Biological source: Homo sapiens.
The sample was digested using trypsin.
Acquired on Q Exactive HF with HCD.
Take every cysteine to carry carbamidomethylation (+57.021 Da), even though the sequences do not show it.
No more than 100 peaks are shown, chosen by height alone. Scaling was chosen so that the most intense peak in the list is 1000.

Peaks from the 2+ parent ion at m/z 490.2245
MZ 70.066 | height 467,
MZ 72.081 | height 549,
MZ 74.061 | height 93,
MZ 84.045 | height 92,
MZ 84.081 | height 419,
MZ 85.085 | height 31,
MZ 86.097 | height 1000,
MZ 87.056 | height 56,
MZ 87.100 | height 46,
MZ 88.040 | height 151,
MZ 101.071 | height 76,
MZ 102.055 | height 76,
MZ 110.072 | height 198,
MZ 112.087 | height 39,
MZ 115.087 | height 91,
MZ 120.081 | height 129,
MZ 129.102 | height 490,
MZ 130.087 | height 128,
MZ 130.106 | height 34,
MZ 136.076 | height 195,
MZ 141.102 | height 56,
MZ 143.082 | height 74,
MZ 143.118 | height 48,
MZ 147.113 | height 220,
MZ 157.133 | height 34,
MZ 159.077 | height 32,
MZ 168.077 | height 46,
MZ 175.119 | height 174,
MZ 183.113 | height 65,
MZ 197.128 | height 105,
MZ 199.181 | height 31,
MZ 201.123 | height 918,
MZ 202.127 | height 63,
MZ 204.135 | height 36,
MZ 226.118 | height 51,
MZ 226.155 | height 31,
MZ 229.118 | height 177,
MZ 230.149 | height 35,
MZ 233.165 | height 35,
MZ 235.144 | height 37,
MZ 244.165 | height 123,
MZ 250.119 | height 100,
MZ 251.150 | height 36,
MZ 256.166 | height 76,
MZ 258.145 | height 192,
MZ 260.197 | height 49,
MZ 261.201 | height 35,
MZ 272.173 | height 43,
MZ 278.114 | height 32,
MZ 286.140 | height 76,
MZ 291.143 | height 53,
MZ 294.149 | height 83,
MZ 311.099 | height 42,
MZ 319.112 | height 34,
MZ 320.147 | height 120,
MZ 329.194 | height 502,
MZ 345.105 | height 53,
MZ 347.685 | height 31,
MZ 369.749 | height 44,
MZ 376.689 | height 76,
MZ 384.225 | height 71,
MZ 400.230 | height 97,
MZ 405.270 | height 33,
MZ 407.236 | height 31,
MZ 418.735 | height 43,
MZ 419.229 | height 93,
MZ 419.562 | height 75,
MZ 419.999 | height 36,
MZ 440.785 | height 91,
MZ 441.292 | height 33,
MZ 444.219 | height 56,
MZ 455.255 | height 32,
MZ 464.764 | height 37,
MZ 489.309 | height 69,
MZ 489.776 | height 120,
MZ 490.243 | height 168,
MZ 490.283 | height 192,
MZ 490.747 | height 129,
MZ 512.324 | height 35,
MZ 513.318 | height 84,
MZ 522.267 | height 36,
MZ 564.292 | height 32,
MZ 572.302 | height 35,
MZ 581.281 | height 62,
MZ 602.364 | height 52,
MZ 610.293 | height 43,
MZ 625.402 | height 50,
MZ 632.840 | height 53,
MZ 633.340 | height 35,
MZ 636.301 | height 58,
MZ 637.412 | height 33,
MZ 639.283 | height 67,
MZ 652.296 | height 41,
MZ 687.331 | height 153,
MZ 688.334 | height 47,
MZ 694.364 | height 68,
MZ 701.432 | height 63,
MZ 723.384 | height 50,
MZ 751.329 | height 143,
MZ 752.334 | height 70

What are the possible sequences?
DLDNDLM(ox)K (prob. 0.99)

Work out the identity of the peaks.
y(1)+ at 147.113, y(2)+ at 294.149, y(3)+ at 407.236, y(5)+ at 636.301, y(6)+ at 751.329, b(2)+ at 229.118, y(1)-H2O+ at 129.102, y(1)-NH3+ at 130.087, y(2)-CH4SO+ at 230.149, y(5)-CH4SO+ at 572.302, y(6)-CH4SO+ at 687.331, a(1)+ at 88.040, a(2)+ at 201.123, DND internal at 345.105, imm K-NH3 at 84.081, imm L/I at 86.097, imm N at 87.056, imm K-NH3 M+1 at 85.085, imm L/I M+1 at 87.100, y(1)-H2O+ M+1 at 130.106, a(2)+ M+1 at 202.127, y(6)-CH4SO+ M+1 at 688.334, y(6)+ M+1 at 752.334

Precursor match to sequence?
We calculate m/z 490.2237, so the error is +1.7 ppm.

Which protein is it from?
Intraflagellar transport protein 43 homolog (IFT43, Q96FT9), residues 134 to 141.

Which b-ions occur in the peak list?
b2.

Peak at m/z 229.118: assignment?
What appears at m/z 229.118 is b(2)+, namely the first 2 residues (DL), charge 1+.